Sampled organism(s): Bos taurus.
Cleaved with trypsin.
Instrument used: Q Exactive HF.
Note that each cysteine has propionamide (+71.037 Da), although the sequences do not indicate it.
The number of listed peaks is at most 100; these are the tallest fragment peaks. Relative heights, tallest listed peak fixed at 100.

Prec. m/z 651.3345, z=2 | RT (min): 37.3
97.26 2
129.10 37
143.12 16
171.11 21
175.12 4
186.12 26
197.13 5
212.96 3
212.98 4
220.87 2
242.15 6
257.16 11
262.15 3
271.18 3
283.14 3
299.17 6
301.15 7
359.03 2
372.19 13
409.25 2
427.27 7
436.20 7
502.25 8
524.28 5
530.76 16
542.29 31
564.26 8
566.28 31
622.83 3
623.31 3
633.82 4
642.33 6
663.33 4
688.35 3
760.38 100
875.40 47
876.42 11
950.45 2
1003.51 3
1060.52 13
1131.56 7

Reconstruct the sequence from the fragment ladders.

Precursor at m/z 651.3345 and 2+, hence neutral mass 1300.654 Da.

Reading from the C-terminal end, the y series starts at water plus a proton (19.018):
y1 175.12: +156.10 = R
y2 262.15: +87.03 = S
y3 436.20: +174.05 = C(+71.04)
y4 564.26: +128.06 = Q
y5 663.33: +99.07 = V
y6 760.38: +97.05 = P
y7 875.40: +115.02 = D
y8 1003.51: +128.11 = K
y9 1060.52: +57.01 = G
y10 1131.56: +71.04 = A
Going from the last y ion to the whole peptide (MH+): 170.10 = maybe A + V, or G + L/I; order not shown

The b series goes from the N-terminus, and its starting value is a proton (1.007):
b2 171.11: +170.10 = maybe A + V, or G + L/I; order not shown
b3 242.15: +71.04 = A
b4 299.17: +57.02 = G
b5 427.27: +128.10 = K
b6 542.29: +115.02 = D

Combined: (170.10 Da)AGKDPVQCSR. These steps give only the mass of each gap.

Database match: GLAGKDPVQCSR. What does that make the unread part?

Gap 170.10 -> GL (170.106)
Calculated mass 1300.656 Da; observed 1300.654 Da.

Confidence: 0.99
Identified fragments: y1 +R = 175.12; y2 +S = 262.15; y3 +C = 436.20; y4 +Q = 564.26; y5 +V = 663.33; y6 +P = 760.38; y7 +D = 875.40; y8 +K = 1003.51; y8²⁺ = 502.25; y9 +G = 1060.52; y9²⁺ = 530.76; y10 +A = 1131.56; y10²⁺ = 566.28; y11²⁺ +L = 622.83; b2 +GL = 171.11; b3 +A = 242.15; b4 +G = 299.17; b5 +K = 427.27; b6 +D = 542.29; b5-H2O = 409.25; b6-H2O = 524.28; a2 = 143.12; a4 = 271.18; parent-H2O²⁺ = 642.33; int GK = 186.12; int PV = 197.13; int AGK = 257.16; int GKD = 301.15; int AGKD = 372.19